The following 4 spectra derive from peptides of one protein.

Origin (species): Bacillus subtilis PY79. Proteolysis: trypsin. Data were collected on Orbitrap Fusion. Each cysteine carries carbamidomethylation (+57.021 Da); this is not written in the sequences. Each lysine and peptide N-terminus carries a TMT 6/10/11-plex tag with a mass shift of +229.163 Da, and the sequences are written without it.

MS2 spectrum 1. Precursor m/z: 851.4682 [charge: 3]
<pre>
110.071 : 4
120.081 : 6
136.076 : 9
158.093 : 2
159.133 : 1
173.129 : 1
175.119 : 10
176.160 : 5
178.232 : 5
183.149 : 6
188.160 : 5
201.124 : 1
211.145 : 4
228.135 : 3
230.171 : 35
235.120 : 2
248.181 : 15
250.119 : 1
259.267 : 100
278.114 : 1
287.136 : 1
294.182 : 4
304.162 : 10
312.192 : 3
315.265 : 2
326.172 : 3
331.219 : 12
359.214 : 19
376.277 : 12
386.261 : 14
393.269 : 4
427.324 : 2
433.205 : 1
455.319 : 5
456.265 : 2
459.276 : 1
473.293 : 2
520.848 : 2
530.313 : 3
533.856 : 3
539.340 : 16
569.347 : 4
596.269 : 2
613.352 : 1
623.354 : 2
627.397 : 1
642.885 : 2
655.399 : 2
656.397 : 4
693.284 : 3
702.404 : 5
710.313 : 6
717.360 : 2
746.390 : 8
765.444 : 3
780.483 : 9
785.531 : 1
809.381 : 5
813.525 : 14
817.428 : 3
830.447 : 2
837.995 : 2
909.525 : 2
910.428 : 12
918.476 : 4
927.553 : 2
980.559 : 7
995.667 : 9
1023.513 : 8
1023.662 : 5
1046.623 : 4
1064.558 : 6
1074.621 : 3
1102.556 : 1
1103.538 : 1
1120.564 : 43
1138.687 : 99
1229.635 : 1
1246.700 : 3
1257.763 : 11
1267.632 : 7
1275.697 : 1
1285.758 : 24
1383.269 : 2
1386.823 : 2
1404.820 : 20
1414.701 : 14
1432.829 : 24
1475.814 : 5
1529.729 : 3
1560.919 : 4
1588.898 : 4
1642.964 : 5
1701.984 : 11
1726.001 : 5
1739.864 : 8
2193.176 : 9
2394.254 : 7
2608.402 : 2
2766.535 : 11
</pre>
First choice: EPKPLDFFPLTVNYEER (firm, 99%)
Fragment annotation: 175.119 is y1+, 304.162 is y2+, 433.205 is y3+, 596.269 is y4+, 710.313 is y5+, 809.381 is y6+, 910.428 is y7+, 1023.513 is y8+, 1120.564 is y9+, 1267.632 is y10+, 1414.701 is y11+, 1529.729 is y12+, 1739.864 is y14+, 359.214 is b1+, 456.265 is b2+, 813.525 is b3+, 1023.662 is b5+, 1138.687 is b6+, 1285.758 is b7+, 1432.829 is b8+, 765.444 is b9++, 1642.964 is b10+, 158.093 is y1-NH3+, 287.136 is y2-NH3+, 693.284 is y5-NH3+, 1102.556 is y9-H2O+, 1103.538 is y9-NH3+, 1726.001 is b11-H2O+, 331.219 is a1+, 785.531 is a3+, 995.667 is a5+, 1257.763 is a7+, 173.129 is internal TV-CO, 183.149 is internal PL-CO, 201.124 is internal TV, 211.145 is internal PL, 250.119 is internal NY-CO, 278.114 is internal NY, 294.182 is internal PLT-H2O, 312.192 is internal PLT, 326.172 is internal PLD, 427.324 is internal PK-CO, 455.319 is internal PK, 717.360 is internal PLDFFP, 780.483 is internal PKPLD, 927.553 is internal PKPLDF, 120.081 is imm(F), 136.076 is imm(Y), 230.171 is cleaved tag

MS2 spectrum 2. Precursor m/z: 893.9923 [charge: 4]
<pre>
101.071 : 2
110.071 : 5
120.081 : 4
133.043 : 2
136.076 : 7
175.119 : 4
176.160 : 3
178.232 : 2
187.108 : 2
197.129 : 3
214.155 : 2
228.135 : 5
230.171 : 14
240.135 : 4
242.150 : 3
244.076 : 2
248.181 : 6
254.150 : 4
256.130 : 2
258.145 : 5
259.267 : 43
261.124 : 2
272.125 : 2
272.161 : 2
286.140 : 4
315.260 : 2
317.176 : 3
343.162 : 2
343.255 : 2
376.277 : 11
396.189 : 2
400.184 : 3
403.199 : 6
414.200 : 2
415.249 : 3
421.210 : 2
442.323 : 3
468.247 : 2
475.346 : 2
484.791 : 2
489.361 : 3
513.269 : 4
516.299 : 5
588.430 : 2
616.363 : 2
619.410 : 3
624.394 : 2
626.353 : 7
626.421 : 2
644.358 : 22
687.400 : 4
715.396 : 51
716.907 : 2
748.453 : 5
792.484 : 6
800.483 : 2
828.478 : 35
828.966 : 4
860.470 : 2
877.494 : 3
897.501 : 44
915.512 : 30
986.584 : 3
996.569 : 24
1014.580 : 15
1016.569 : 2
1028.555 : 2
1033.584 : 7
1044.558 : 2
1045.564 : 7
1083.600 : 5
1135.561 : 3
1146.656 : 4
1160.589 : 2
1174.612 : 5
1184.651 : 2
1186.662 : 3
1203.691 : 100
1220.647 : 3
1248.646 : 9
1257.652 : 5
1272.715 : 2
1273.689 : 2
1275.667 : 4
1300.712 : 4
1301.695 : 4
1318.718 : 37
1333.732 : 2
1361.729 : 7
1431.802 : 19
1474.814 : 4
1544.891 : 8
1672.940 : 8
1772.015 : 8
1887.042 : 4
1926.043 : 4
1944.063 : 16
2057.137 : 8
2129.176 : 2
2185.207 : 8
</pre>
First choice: GQTQALSVCTLGALGDVQILDGLGVEESKR (firm, 99%)
Fragment annotation: 175.119 is y1+, 619.410 is y3+, 748.453 is y4+, 877.494 is y5+, 1033.584 is y7+, 1203.691 is y9+, 1318.718 is y10+, 1431.802 is y11+, 1544.891 is y12+, 1672.940 is y13+, 1772.015 is y14+, 1887.042 is y15+, 1944.063 is y16+, 2057.137 is y17+, 2185.207 is y19+, 415.249 is b2+, 516.299 is b3+, 644.358 is b4+, 715.396 is b5+, 828.478 is b6+, 915.512 is b7+, 1014.580 is b8+, 1174.612 is b9+, 1275.667 is b10+, 860.470 is y5-NH3+, 1186.662 is y9-NH3+, 1300.712 is y10-H2O+, 1301.695 is y10-NH3+, 1926.043 is y16-H2O+, 626.353 is b4-H2O+, 897.501 is b7-H2O+, 996.569 is b8-H2O+, 1257.652 is b10-H2O+, 616.363 is a4+, 687.400 is a5+, 800.483 is a6+, 986.584 is a8+, 187.108 is internal SV, 214.155 is internal QI-CO, 228.135 is internal VQ, 242.150 is internal QI, 254.150 is internal ALS-H2O, 272.125 is internal GDV, 272.161 is internal ALS, 286.140 is internal LGD, 343.162 is internal DVQ, 400.184 is internal GDVQ, 101.071 is imm(Q), 133.043 is imm(C(cam)), 230.171 is cleaved tag

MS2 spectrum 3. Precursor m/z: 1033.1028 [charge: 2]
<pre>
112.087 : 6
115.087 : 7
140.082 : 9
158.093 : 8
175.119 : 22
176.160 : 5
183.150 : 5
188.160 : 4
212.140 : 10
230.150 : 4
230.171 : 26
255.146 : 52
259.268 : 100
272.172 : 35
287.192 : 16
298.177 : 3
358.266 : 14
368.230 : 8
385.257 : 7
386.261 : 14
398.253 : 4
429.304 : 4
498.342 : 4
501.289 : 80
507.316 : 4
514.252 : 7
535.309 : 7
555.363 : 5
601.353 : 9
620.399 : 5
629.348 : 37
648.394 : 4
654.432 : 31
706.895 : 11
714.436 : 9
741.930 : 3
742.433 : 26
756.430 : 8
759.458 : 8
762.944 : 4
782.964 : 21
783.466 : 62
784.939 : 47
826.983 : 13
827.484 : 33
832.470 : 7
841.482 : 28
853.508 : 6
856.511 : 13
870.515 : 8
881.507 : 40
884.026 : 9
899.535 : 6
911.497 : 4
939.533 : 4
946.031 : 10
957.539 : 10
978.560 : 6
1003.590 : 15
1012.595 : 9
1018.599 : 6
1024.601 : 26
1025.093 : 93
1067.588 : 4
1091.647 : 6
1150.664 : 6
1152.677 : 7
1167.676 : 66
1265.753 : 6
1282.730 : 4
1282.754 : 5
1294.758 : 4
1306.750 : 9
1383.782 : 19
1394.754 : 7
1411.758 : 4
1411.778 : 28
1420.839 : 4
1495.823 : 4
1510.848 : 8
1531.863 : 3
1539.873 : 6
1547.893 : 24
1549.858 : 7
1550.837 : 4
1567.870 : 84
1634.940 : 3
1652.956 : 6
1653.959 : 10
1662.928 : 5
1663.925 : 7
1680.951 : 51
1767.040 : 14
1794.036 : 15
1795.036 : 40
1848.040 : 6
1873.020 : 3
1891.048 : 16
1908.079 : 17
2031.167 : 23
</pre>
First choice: GVDQIRPLSSEVGLLPR (firm, 99%)
Fragment annotation: 175.119 is y1+, 272.172 is y2+, 385.257 is y3+, 498.342 is y4+, 555.363 is y5+, 654.432 is y6+, 870.515 is y8+, 957.539 is y9+, 1167.676 is y11+, 782.964 is y14++, 287.192 is b1+, 386.261 is b2+, 501.289 is b3+, 629.348 is b4+, 742.433 is b5+, 1282.730 is b10+, 1411.778 is b11+, 1510.848 is b12+, 1567.870 is b13+, 1680.951 is b14+, 1794.036 is b15+, 158.093 is y1-NH3+, 255.146 is y2-NH3+, 368.230 is y3-NH3+, 939.533 is y9-H2O+, 1306.750 is y12-NH3+, 1547.893 is y14-NH3+, 881.507 is b6-NH3+, 978.560 is b7-NH3+, 1091.647 is b8-NH3+, 1394.754 is b11-NH3+, 1549.858 is b13-H2O+, 1550.837 is b13-NH3+, 1662.928 is b14-H2O+, 1663.925 is b14-NH3+, 832.470 is b14-NH3++, 358.266 is a2+, 601.353 is a4+, 714.436 is a5+, 1383.782 is a11+, 1539.873 is a13+, 1652.956 is a14+, 1024.601 is p-NH3++, 298.177 is internal PLS, 398.253 is internal QIR, 514.252 is internal PLSSE, 112.087 is imm(R-NH3), 230.171 is cleaved tag, 1653.959 is a14+ 13C

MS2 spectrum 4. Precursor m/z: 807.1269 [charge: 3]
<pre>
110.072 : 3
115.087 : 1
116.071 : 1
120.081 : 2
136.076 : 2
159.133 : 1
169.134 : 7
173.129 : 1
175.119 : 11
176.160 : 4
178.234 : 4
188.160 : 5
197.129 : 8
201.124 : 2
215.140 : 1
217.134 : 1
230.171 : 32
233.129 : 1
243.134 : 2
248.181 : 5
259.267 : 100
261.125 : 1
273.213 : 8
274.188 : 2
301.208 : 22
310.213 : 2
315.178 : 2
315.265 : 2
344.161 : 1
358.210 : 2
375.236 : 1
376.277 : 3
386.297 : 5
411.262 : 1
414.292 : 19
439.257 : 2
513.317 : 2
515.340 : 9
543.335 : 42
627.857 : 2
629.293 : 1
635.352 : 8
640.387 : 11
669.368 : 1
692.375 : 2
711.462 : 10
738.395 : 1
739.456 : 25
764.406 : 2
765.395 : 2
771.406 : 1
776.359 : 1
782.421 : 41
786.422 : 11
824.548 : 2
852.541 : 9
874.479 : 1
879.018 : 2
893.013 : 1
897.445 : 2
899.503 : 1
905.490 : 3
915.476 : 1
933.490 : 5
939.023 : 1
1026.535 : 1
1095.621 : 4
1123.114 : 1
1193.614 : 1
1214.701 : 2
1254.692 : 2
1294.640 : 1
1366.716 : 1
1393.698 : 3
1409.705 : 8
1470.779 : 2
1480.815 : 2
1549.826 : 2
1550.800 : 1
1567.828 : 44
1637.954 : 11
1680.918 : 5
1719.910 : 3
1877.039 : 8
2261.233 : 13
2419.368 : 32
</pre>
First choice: ALEPVIPSEKDFPYTVR (firm, 99%)
Fragment annotation: 175.119 is y1+, 274.188 is y2+, 375.236 is y3+, 635.352 is y5+, 782.421 is y6+, 897.445 is y7+, 627.857 is y8++, 692.375 is y9++, 1470.779 is y10+, 1567.828 is y11+, 1680.918 is y12+, 1877.039 is y14+, 939.023 is y14++, 669.368 is y15+++, 301.208 is b1+, 414.292 is b2+, 543.335 is b3+, 640.387 is b4+, 739.456 is b5+, 852.541 is b6+, 1637.954 is b11+, 893.013 is b12++, 358.210 is y3-NH3+, 764.406 is y6-H2O+, 765.395 is y6-NH3+, 1366.716 is y9-NH3+, 1549.826 is y11-H2O+, 1550.800 is y11-NH3+, 273.213 is a1+, 386.297 is a2+, 515.340 is a3+, 711.462 is a5+, 824.548 is a6+, 2419.368 is p+, 169.134 is internal PV-CO, 173.129 is internal TV-CO, 197.129 is internal PV, 201.124 is internal TV, 215.140 is internal LE-CO, 233.129 is internal PY-CO, 243.134 is internal LE, 261.125 is internal PY, 310.213 is internal PVI, 439.257 is internal LEPV, 786.422 is internal PSEKD, 933.490 is internal PSEKDF, 120.081 is imm(F), 136.076 is imm(Y), 230.171 is cleaved tag

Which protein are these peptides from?
Polyribonucleotide nucleotidyltransferase (pnp, P50849).

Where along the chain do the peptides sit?
EPKPLDFFPLTVNYEER (50-66), GVDQIRPLSSEVGLLPR (321-337), GQTQALSVCTLGALGDVQILDGLGVEESKR (347-376), ALEPVIPSEKDFPYTVR (411-427).

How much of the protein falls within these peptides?
11% of the protein: 81 of 705 residues.